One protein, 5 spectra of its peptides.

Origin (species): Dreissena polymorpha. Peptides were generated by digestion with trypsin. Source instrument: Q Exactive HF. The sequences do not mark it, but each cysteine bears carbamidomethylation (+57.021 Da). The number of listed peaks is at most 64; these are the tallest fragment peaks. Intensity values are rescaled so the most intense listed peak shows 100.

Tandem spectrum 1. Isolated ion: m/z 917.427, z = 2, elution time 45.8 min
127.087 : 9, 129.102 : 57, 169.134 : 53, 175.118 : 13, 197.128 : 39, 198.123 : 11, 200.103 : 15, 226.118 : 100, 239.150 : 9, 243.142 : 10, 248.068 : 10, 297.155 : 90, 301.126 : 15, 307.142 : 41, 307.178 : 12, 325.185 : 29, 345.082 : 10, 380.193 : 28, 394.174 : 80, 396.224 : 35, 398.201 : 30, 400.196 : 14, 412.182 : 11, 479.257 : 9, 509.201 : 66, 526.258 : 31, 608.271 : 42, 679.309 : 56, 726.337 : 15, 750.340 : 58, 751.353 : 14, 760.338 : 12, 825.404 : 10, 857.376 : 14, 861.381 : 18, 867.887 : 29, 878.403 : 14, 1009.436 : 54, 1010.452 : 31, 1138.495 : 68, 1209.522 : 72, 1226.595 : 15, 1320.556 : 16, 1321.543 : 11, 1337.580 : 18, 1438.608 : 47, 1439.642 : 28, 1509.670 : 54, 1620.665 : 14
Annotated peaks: 129.102 y1-H2O, 169.134 a2, 197.128 b2, 198.123 internal PQ-CO, 200.103 internal QA, 226.118 internal PQ, 248.068 internal SC, 297.155 internal PQA, 307.142 y2, 307.178 b3-H2O, 325.185 b3, 394.174 y3, 396.224 b4, 398.201 internal PQAT, 479.257 b5-H2O, 509.201 y4, 526.258 internal PQATQ, 608.271 y5, 679.309 y6, 750.340 y7, 825.404 b8, 861.381 y8-NH3, 867.887 y16++, 878.403 y8, 1009.436 y9, 1138.495 y10, 1209.522 y11, 1226.595 b12, 1320.556 y12-NH3, 1337.580 y12, 1438.608 y13, 1509.670 y14
Candidates, best first:
1. VPQATQAEMQAAVDSCK | high

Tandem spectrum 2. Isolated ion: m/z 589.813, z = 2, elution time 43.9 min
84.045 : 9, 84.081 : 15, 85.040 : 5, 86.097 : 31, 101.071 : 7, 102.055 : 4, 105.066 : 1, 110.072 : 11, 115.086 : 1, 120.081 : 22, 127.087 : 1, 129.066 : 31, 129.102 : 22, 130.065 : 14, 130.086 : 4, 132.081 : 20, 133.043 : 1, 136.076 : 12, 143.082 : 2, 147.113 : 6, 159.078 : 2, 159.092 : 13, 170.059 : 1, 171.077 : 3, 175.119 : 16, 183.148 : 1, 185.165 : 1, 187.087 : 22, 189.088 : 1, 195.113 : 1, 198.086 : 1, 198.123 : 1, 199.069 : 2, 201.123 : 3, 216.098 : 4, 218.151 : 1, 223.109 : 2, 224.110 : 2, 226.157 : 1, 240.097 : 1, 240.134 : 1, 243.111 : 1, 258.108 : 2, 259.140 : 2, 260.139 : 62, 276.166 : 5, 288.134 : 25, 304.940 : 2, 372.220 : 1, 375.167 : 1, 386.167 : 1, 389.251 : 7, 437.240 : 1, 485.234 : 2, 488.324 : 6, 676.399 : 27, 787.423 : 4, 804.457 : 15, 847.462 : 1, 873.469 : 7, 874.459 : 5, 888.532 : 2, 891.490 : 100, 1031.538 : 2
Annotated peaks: 84.045 imm(Q-NH3), 86.097 imm(L/I), 101.071 imm(Q), 159.092 imm(W), 171.077 internal ST-H2O, 175.119 y1, 189.088 internal ST, 198.086 internal SQ-H2O, 201.123 internal TV, 216.098 internal SQ, 259.140 y2-NH3, 260.139 a2, 276.166 y2, 288.134 b2, 375.167 b3, 389.251 y3, 437.240 y8-H2O++, 488.324 y4, 676.399 y6, 804.457 y7, 874.459 y8-NH3, 891.490 y8
Candidates, best first:
1. TWSQSTVLTR | high

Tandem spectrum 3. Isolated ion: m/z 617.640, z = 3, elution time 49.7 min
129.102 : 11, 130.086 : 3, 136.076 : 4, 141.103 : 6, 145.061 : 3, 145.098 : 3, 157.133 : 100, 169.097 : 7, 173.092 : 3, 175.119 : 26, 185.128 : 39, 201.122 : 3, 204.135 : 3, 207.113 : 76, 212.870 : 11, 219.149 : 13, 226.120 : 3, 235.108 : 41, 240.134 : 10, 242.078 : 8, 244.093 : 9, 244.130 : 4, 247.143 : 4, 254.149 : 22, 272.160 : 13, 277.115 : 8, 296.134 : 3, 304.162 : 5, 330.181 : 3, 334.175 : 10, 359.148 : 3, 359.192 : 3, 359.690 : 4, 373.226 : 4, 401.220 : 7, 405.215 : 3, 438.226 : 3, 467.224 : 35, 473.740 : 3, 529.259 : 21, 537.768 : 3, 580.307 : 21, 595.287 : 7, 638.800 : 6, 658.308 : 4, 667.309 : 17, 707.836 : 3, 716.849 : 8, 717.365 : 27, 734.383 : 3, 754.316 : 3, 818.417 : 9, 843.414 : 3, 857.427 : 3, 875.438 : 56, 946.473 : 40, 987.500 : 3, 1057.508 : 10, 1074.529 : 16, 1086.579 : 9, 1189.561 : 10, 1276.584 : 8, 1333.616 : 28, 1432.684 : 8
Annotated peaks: 136.076 imm(Y), 145.061 internal GS, 157.133 a2, 175.119 y1, 185.128 b2, 201.122 internal IS, 207.113 internal SF-CO, 219.149 internal FV-CO, 226.120 internal VGS-H2O, 235.108 internal SF, 244.093 internal DQ, 244.130 internal VGS, 247.143 internal FV, 254.149 b3-H2O, 272.160 b3, 296.134 internal GTH, 304.162 y2, 334.175 internal SFV, 359.192 y5++, 401.220 b4-H2O, 438.226 y7++, 467.224 y3, 473.740 y8++, 529.259 y9-NH3++, 537.768 y9++, 580.307 y4, 595.287 y10++, 638.800 y11++, 658.308 y12-H2O++, 667.309 y12++, 707.836 y13-H2O++, 716.849 y13++, 717.365 y5, 818.417 y6, 857.427 y7-H2O, 875.438 y7, 946.473 y8, 1057.508 y9-NH3, 1074.529 y9, 1189.561 y10, 1276.584 y11, 1333.616 y12, 1432.684 y13
Candidates, best first:
1. AISFVGSDQAGTHIYER | high

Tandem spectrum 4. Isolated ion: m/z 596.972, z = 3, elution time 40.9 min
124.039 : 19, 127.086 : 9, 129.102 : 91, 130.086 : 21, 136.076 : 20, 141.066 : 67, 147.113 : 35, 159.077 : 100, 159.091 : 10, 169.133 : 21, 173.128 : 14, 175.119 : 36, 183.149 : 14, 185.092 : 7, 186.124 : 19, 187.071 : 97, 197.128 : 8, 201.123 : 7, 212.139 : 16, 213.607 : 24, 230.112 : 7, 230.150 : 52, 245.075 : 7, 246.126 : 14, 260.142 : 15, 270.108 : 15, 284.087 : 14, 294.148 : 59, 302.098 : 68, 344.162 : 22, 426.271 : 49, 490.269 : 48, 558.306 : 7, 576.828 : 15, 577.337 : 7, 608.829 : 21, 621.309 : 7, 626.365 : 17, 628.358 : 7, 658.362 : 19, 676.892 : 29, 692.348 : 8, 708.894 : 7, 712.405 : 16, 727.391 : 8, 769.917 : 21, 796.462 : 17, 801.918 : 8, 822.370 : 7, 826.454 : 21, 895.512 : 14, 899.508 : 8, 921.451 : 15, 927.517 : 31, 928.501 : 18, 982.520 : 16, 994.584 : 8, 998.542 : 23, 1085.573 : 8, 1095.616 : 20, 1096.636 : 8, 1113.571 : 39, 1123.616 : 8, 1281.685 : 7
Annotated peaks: 129.102 y1-H2O, 130.086 y1-NH3, 147.113 y1, 159.077 a2, 187.071 b2, 230.150 y2-CH4SO, 284.087 b3-H2O, 294.148 y2, 302.098 b3, 344.162 internal PVM(ox), 426.271 y4-CH4SO, 490.269 y4, 558.306 y10++, 576.828 y11-CH4SO++, 608.829 y11++, 621.309 y5, 626.365 y12-CH4SO++, 658.362 y12++, 676.892 y13-CH4SO++, 692.348 y6, 708.894 y13++, 769.917 y15-CH4SO++, 801.918 y15++, 895.512 y9-CH4SO
Candidates, best first:
1. GEDATVTRPAVAMPVM(ox)K | high

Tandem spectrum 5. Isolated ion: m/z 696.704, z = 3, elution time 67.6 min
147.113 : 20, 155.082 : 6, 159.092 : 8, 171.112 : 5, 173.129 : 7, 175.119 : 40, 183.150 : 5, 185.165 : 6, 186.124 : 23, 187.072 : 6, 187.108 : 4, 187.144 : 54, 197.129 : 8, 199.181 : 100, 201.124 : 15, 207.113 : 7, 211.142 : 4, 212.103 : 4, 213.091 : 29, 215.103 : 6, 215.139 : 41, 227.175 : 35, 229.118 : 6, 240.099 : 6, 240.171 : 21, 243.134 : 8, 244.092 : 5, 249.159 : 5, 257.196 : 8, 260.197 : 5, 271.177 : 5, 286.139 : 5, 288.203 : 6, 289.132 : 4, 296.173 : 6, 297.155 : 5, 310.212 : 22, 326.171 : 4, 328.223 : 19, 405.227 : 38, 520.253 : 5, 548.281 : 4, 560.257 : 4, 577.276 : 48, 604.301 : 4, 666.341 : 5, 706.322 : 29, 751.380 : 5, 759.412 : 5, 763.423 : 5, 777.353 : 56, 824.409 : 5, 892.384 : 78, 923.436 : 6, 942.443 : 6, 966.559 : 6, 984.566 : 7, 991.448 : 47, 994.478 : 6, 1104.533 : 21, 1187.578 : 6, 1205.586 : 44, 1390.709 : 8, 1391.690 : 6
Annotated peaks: 175.119 y1, 186.124 internal GK, 187.072 internal DA, 187.108 internal VD-CO, 187.144 internal IT-CO, 197.129 internal IT-H2O, 199.181 a2, 215.103 internal VD, 215.139 internal IT, 227.175 b2, 243.134 internal LE, 286.139 internal VDA, 289.132 y2-NH3, 310.212 b3-H2O, 328.223 b3, 405.227 y3, 520.253 y4, 560.257 y5-NH3, 577.276 y5, 706.322 y6, 751.380 y14-NH3++, 777.353 y7, 824.409 y15++, 892.384 y8, 966.559 b9-H2O, 984.566 b9, 991.448 y9, 1104.533 y10, 1187.578 y11-H2O, 1205.586 y11, 1390.709 y13
Candidates, best first:
1. LITLEQGKTLVDAEGDVMR | high

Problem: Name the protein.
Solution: methylmalonate-semialdehyde dehydrogenase (CoA acylating) (DPMN_094828, A0A9D4L5R8).

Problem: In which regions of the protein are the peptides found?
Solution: VPQATQAEMQAAVDSCK (59-75), TWSQSTVLTR (80-89), LITLEQGKTLVDAEGDVMR (110-128), AISFVGSDQAGTHIYER (244-260), GEDATVTRPAVAMPVMK (506-522).

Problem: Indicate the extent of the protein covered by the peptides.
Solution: Covered residues: 80/522 (15%).